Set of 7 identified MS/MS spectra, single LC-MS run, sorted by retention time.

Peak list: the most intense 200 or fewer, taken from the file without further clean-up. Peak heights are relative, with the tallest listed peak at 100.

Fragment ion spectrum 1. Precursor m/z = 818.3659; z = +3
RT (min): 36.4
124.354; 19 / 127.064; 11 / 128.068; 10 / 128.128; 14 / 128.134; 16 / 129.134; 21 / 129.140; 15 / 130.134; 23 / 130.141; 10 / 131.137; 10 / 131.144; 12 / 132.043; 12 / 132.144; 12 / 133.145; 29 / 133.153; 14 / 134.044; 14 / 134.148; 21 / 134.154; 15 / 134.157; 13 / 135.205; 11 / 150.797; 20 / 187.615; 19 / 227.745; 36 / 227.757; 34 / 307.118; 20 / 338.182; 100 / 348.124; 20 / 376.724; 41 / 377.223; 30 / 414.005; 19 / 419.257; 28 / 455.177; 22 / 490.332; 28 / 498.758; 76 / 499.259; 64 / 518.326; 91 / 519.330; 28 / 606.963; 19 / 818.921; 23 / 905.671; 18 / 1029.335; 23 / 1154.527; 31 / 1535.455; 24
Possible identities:
1) [TMTpro]-NVPHEDIC[Carbamidomethyl]EDSDIDGDYR - highly likely, 90%
Molecular formula: C95[13C]7H154N26[15N]2O40S | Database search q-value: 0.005
Marked peaks: {"128.128": "reporter", "128.134": "reporter", "129.134": "reporter", "129.140": "reporter", "130.134": "reporter", "130.141": "reporter", "131.137": "reporter", "131.144": "reporter", "132.144": "reporter", "133.145": "reporter", "133.153": "reporter", "134.148": "reporter", "134.154": "reporter", "134.157": "reporter", "338.182": "y2", "376.724": "b4^2", "377.223": "b4^2 iso1", "419.257": "b1", "490.332": "a2", "498.758": "b6^2", "499.259": "b6^2 iso1", "518.326": "b2", "519.330": "b2 iso1"}

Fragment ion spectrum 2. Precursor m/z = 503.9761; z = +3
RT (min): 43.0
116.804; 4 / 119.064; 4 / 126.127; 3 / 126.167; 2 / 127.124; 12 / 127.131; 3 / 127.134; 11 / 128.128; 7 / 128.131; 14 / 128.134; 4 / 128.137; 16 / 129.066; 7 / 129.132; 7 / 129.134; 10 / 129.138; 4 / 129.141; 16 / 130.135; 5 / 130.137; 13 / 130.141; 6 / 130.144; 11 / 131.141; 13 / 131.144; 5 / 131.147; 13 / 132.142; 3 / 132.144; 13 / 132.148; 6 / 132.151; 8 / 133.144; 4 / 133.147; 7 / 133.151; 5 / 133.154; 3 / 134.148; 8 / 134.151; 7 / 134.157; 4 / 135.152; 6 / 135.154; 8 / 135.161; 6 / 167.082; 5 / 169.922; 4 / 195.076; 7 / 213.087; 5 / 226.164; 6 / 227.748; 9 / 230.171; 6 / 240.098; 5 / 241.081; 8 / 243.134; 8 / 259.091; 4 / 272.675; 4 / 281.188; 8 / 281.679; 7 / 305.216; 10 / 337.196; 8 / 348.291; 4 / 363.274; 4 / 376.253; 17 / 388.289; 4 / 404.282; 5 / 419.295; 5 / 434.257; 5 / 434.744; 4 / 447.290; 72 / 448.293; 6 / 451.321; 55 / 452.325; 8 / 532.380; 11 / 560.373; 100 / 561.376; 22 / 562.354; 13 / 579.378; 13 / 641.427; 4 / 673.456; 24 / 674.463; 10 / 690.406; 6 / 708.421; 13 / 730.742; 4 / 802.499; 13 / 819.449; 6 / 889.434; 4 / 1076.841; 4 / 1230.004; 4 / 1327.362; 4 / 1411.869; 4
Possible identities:
1) [TMTpro]-AAIIEEQK[TMTpro] - almost certain, 99%
Molecular formula: C55[13C]14H118N12[15N]4O20 | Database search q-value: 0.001
Marked peaks: {"126.127": "reporter", "127.124": "reporter", "127.131": "reporter", "127.134": "reporter", "128.128": "reporter", "128.131": "reporter", "128.134": "reporter", "128.137": "reporter", "129.132": "reporter", "129.134": "reporter", "129.138": "reporter", "129.141": "reporter", "130.135": "reporter", "130.137": "reporter", "130.141": "reporter", "130.144": "reporter", "131.141": "reporter", "131.144": "reporter", "131.147": "reporter", "132.142": "reporter", "132.144": "reporter", "132.148": "reporter", "132.151": "reporter", "133.144": "reporter", "133.147": "reporter", "133.151": "reporter", "133.154": "reporter", "134.148": "reporter", "134.151": "reporter", "134.157": "reporter", "135.152": "reporter", "135.154": "reporter", "135.161": "reporter", "226.164": "y1^2", "241.081": "EE-H2O internal", "243.134": "IE internal", "259.091": "EE internal", "281.679": "y2-NH3^2", "305.216": "whole tag", "376.253": "b1", "419.295": "a2", "447.290": "b2", "448.293": "b2 iso1", "451.321": "y1", "452.325": "y1 iso1", "532.380": "a3", "560.373": "b3", "561.376": "b3 iso1", "562.354": "y2-NH3", "579.378": "y2", "673.456": "b4", "674.463": "b4 iso1", "690.406": "y3-H2O", "708.421": "y3", "802.499": "b5", "819.449": "y4-H2O"}

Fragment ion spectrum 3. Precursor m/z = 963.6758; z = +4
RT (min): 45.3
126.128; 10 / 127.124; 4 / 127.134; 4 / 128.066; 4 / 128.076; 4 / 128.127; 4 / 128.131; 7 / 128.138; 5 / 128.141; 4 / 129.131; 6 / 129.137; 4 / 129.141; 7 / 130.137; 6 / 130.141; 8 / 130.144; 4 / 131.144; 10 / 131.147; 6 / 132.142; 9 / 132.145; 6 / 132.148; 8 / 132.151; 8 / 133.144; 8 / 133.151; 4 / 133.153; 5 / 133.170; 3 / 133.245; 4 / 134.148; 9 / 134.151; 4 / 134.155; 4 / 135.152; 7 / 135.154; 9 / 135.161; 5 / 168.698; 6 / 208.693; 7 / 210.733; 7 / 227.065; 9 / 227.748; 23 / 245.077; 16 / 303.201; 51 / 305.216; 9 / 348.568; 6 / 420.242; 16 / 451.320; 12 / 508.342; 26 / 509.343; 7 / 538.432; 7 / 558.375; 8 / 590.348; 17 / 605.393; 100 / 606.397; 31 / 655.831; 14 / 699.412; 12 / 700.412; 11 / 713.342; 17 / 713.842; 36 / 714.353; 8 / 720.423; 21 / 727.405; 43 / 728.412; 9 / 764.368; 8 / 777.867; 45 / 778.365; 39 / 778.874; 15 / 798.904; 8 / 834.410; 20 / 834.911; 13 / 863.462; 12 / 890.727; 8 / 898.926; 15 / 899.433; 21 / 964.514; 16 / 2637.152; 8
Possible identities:
1) [TMTpro]-DLGHPVEEEDELESGDQEDEDDESEDPGK[TMTpro] - highly likely, 90%
Molecular formula: C145[13C]14H241N35[15N]4O71 | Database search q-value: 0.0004
Marked peaks: {"126.128": "reporter", "127.124": "reporter", "127.134": "reporter", "128.127": "reporter", "128.131": "reporter", "128.138": "reporter", "128.141": "reporter", "129.131": "reporter", "129.137": "reporter", "129.141": "reporter", "130.137": "reporter", "130.141": "reporter", "130.144": "reporter", "131.144": "reporter", "131.147": "reporter", "132.142": "reporter", "132.145": "reporter", "132.148": "reporter", "132.151": "reporter", "133.144": "reporter", "133.151": "reporter", "133.153": "reporter", "134.148": "reporter", "134.151": "reporter", "134.155": "reporter", "135.152": "reporter", "135.154": "reporter", "135.161": "reporter", "227.065": "ED-H2O internal", "245.077": "ED internal", "303.201": "y3^2", "305.216": "whole tag", "420.242": "b1", "451.320": "y1", "508.342": "y2", "509.343": "y2 iso1", "590.348": "b3", "605.393": "y3", "606.397": "y3 iso1", "655.831": "b9^2", "699.412": "a4", "700.412": "a4 iso1", "713.342": "b10^2", "720.423": "y4", "727.405": "b4", "728.412": "b4 iso1", "777.867": "b11^2", "778.365": "b11^2 iso1", "778.874": "b11^2 iso2", "834.410": "b12^2", "834.911": "b12^2 iso1", "898.926": "b13^2", "899.433": "b13^2 iso1"}

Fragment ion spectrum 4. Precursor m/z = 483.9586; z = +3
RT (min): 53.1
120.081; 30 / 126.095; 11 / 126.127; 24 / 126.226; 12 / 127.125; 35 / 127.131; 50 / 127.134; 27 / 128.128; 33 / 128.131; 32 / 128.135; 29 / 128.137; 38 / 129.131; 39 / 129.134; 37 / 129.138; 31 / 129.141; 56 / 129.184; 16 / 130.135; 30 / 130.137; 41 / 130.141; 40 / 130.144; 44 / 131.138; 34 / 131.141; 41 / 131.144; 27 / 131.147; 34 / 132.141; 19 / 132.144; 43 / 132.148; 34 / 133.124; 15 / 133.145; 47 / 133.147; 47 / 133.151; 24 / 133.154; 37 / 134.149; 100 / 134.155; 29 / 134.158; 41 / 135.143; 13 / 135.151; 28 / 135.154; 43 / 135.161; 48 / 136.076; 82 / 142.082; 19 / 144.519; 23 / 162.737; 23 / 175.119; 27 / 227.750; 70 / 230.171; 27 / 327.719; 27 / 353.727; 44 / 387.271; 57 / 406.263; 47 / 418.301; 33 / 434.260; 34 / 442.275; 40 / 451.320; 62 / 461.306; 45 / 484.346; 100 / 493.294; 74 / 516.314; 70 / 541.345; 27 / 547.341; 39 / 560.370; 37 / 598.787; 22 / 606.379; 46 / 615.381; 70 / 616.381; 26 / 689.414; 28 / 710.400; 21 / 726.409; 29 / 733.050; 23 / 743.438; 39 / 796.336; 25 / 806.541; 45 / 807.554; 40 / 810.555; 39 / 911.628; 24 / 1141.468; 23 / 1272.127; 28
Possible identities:
1) [TMTpro]-TSLTQVEIVR - almost certain, 99%
Molecular formula: C57[13C]7H113N15[15N]2O20 | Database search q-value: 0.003
Marked peaks: {"126.127": "reporter", "127.125": "reporter", "127.131": "reporter", "127.134": "reporter", "128.128": "reporter", "128.131": "reporter", "128.135": "reporter", "128.137": "reporter", "129.131": "reporter", "129.134": "reporter", "129.138": "reporter", "129.141": "reporter", "130.135": "reporter", "130.137": "reporter", "130.141": "reporter", "130.144": "reporter", "131.138": "reporter", "131.141": "reporter", "131.144": "reporter", "131.147": "reporter", "132.141": "reporter", "132.144": "reporter", "132.148": "reporter", "133.145": "reporter", "133.147": "reporter", "133.151": "reporter", "133.154": "reporter", "134.149": "reporter", "134.155": "reporter", "134.158": "reporter", "135.143": "reporter", "135.151": "reporter", "135.154": "reporter", "135.161": "reporter", "175.119": "y1", "387.271": "y3", "406.263": "b1", "493.294": "b2", "516.314": "y4", "606.379": "b3", "615.381": "y5", "616.381": "y5 iso1", "689.414": "b4-H2O", "726.409": "y6-NH3", "743.438": "y6"}

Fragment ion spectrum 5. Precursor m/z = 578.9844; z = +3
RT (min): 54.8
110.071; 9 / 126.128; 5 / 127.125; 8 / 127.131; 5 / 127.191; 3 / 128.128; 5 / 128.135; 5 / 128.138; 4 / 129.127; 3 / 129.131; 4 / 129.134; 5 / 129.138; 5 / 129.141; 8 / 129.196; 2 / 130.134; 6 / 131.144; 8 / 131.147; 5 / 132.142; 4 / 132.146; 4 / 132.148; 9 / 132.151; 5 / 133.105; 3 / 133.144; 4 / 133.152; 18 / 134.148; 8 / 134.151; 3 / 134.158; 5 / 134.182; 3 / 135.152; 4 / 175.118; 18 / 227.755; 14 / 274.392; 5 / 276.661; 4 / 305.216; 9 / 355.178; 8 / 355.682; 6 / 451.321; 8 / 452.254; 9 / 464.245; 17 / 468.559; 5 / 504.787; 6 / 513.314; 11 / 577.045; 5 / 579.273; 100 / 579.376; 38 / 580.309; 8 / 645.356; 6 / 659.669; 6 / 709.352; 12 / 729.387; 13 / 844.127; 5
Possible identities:
1) [TMTpro]-M[Oxidation]QELALSEGALPR - highly likely, 90%
Molecular formula: C68[13C]7H128N18[15N]2O24S | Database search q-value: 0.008
Marked peaks: {"126.128": "reporter", "127.125": "reporter", "127.131": "reporter", "128.128": "reporter", "128.135": "reporter", "128.138": "reporter", "129.127": "reporter", "129.131": "reporter", "129.134": "reporter", "129.138": "reporter", "129.141": "reporter", "130.134": "reporter", "131.144": "reporter", "131.147": "reporter", "132.142": "reporter", "132.146": "reporter", "132.148": "reporter", "132.151": "reporter", "133.144": "reporter", "133.152": "reporter", "134.148": "reporter", "134.151": "reporter", "134.158": "reporter", "135.152": "reporter", "175.118": "y1", "305.216": "whole tag", "452.254": "b1", "513.314": "y5", "645.356": "b3-CH4SO", "709.352": "b3", "729.387": "y7"}

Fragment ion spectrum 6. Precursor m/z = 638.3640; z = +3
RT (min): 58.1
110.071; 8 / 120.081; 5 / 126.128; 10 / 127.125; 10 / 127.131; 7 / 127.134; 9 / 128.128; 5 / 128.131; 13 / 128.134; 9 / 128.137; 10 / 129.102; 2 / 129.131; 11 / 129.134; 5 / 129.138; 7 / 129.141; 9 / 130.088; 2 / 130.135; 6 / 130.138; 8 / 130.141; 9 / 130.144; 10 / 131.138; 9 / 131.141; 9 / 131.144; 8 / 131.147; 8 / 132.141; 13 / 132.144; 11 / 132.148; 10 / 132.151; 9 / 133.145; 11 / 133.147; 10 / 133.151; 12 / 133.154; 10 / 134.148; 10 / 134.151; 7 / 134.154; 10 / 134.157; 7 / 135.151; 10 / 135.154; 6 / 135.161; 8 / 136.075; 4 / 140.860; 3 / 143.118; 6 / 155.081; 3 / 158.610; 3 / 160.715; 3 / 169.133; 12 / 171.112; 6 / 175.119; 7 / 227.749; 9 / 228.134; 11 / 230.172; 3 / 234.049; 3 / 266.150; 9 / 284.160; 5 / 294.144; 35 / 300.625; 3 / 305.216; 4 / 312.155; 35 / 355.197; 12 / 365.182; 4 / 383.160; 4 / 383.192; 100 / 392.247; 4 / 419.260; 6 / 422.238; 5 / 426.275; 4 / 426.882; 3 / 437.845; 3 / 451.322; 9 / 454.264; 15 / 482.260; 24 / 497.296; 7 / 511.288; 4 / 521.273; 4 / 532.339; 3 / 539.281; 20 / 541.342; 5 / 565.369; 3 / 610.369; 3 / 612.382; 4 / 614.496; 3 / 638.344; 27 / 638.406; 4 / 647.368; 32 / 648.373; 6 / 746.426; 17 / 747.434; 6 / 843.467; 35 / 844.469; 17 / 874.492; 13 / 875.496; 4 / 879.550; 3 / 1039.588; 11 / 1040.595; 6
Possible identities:
1) [TMTpro]-NLDVQPVPGSGSALVR - highly likely, 90%
Molecular formula: C77[13C]7H142N22[15N]2O26 | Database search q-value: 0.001
Marked peaks: {"126.128": "reporter", "127.125": "reporter", "127.131": "reporter", "127.134": "reporter", "128.128": "reporter", "128.131": "reporter", "128.134": "reporter", "128.137": "reporter", "129.131": "reporter", "129.134": "reporter", "129.138": "reporter", "129.141": "reporter", "130.135": "reporter", "130.138": "reporter", "130.141": "reporter", "130.144": "reporter", "131.138": "reporter", "131.141": "reporter", "131.144": "reporter", "131.147": "reporter", "132.141": "reporter", "132.144": "reporter", "132.148": "reporter", "132.151": "reporter", "133.145": "reporter", "133.147": "reporter", "133.151": "reporter", "133.154": "reporter", "134.148": "reporter", "134.151": "reporter", "134.154": "reporter", "134.157": "reporter", "135.151": "reporter", "135.154": "reporter", "135.161": "reporter", "175.119": "y1", "305.216": "whole tag", "419.260": "b1", "422.238": "y9^2", "511.288": "y11-H2O^2", "532.339": "b2", "647.368": "b3", "648.373": "b3 iso1", "746.426": "b4", "747.434": "b4 iso1", "843.467": "y9", "844.469": "y9 iso1", "874.492": "b5", "875.496": "b5 iso1", "1039.588": "y11", "1040.595": "y11 iso1"}

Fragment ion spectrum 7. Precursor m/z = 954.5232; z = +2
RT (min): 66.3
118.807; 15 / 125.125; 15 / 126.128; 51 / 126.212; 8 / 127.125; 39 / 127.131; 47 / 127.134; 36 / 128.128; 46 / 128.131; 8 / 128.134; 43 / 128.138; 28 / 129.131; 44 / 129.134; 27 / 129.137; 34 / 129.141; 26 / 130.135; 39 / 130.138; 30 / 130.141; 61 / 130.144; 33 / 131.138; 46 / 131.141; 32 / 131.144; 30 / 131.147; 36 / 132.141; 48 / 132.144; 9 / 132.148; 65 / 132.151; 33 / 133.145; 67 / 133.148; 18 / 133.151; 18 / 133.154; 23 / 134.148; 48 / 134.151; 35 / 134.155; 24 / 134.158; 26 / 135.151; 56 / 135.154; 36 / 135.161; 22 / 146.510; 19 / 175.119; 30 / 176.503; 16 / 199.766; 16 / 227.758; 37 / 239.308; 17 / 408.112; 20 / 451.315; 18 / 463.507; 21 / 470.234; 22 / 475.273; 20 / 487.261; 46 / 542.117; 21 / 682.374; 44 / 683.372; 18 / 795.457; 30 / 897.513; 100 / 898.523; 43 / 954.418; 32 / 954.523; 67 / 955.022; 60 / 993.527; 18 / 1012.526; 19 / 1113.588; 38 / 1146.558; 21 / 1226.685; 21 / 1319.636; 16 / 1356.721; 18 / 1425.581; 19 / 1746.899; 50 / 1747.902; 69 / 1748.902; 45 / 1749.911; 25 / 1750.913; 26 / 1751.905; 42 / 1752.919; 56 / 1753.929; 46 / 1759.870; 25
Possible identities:
1) [TMTpro]-TFEISEPVITPSQR - highly likely, 90%
Molecular formula: C79[13C]7H139N19[15N]2O27 | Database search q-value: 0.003
Marked peaks: {"126.128": "reporter", "127.125": "reporter", "127.131": "reporter", "127.134": "reporter", "128.128": "reporter", "128.131": "reporter", "128.134": "reporter", "128.138": "reporter", "129.131": "reporter", "129.134": "reporter", "129.137": "reporter", "129.141": "reporter", "130.135": "reporter", "130.138": "reporter", "130.141": "reporter", "130.144": "reporter", "131.138": "reporter", "131.141": "reporter", "131.144": "reporter", "131.147": "reporter", "132.141": "reporter", "132.144": "reporter", "132.148": "reporter", "132.151": "reporter", "133.145": "reporter", "133.148": "reporter", "133.151": "reporter", "133.154": "reporter", "134.148": "reporter", "134.151": "reporter", "134.155": "reporter", "134.158": "reporter", "135.151": "reporter", "135.154": "reporter", "135.161": "reporter", "175.119": "y1", "470.234": "y4-NH3", "487.261": "y4", "682.374": "b3", "683.372": "b3 iso1", "795.457": "b4", "897.513": "y8", "898.523": "y8 iso1", "954.523": "p^2", "955.022": "p^2 iso1", "993.527": "b6-H2O", "1113.588": "y10"}

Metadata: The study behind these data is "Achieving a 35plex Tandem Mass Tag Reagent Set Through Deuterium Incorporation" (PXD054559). The sample derives from Homo sapiens. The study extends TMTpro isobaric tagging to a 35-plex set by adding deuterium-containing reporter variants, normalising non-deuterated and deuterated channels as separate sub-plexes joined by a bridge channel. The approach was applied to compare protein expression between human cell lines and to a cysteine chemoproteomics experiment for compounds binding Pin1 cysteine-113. Sample details: material: cells. Digestion was done with trypsin. Precursors were fragmented using HCD.